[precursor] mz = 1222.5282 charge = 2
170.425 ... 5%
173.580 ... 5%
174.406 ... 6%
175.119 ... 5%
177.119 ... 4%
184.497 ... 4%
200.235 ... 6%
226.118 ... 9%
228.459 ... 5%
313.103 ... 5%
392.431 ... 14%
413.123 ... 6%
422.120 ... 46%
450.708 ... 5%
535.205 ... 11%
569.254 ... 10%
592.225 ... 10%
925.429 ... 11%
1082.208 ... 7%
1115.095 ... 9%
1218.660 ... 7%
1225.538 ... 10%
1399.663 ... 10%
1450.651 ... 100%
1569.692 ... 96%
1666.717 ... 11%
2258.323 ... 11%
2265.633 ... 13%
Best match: C(+39.99)FMLGSVDTPQWNNELC(+57.02)FSR - 0.40
Neutral mass: 2443.042 Da
Peaks accounted for: 175.119 -> y1 | 226.118 -> internal PQ | 422.120 -> b3 | 535.205 -> b4 | 569.254 -> y4 | 592.225 -> b5 | 925.429 -> y7 | 1225.538 -> y9 | 1450.651 -> y11 | 1666.717 -> y13

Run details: The sample is from Schistosoma mansoni. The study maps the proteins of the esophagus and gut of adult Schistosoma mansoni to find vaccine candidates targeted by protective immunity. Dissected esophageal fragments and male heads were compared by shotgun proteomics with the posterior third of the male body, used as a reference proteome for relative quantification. Experimental condition: material: esophageal fragment; time: adult, 45 days after mouse infection. Proteins were digested with trypsin.